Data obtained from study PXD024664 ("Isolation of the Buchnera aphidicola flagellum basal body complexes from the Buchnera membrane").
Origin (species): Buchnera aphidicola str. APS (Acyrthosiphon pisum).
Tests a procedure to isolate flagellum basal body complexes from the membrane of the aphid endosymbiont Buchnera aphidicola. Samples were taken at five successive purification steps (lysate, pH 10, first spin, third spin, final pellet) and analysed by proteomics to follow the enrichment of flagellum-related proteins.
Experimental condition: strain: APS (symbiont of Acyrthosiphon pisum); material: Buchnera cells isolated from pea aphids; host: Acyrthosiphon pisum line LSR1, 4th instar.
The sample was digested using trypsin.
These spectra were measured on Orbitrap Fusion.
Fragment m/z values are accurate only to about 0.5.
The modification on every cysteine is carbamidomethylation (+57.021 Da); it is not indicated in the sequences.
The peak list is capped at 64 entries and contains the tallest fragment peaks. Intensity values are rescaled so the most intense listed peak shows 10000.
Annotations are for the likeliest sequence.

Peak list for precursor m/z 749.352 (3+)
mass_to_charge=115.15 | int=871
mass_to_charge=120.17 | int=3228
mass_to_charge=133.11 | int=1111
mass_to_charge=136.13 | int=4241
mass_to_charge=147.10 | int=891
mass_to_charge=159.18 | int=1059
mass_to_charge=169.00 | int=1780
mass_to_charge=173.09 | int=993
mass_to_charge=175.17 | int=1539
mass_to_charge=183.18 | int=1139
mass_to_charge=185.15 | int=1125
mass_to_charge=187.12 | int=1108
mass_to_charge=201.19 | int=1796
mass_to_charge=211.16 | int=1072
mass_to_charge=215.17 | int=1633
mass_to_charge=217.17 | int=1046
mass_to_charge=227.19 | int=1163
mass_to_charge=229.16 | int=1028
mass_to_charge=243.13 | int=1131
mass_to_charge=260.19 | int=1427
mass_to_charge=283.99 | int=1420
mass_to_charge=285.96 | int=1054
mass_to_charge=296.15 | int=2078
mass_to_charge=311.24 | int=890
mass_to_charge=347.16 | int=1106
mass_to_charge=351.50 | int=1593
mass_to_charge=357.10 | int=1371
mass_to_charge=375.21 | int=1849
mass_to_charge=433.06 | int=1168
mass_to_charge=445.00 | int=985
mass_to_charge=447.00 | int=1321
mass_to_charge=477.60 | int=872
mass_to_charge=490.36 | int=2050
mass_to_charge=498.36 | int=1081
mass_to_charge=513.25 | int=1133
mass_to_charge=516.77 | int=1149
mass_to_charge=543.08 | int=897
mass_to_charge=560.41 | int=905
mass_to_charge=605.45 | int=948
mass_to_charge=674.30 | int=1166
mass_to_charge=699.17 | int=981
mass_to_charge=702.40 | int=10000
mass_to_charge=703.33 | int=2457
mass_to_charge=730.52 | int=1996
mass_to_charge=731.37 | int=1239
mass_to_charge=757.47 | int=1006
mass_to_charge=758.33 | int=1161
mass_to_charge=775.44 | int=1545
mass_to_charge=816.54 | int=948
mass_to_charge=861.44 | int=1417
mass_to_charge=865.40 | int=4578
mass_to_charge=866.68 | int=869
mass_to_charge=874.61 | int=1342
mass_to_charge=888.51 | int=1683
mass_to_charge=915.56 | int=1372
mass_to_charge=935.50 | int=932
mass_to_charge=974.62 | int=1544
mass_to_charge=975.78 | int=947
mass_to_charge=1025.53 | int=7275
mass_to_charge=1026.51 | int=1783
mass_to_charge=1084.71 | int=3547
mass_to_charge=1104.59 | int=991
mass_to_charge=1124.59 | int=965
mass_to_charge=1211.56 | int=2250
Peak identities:
175.17,y1 +R
375.21,y3 +SL
490.36,y4 +D
605.45,y5 +D
702.40,y6 +P
865.40,y7 +Y
1025.53,y8 +C
513.25,y8²⁺
1124.59,y9 +V
1211.56,y10 +S
215.17,b2 +IT
775.44,b7
888.51,b8 +L
311.24,b3-H2O
757.47,b7-H2O
1104.59,b10-H2O
187.12,a2
120.17,F immonium
136.13,Y immonium
703.33,y6 iso1
1026.51,y8 iso1
Possible identities:
1) ITNPADYLFSVCYPDDSLR (near certain)
PTMs: only the fixed ones | Chemical formula: C100H148N24O33S | Theoretical neutral mass: 2245.0361 Da | Source protein: Protein HflK (hflK, P57631) | Residues: 154-172 | Residues whose order the peaks leave open: I1-T2, N3-Y7, S17-L18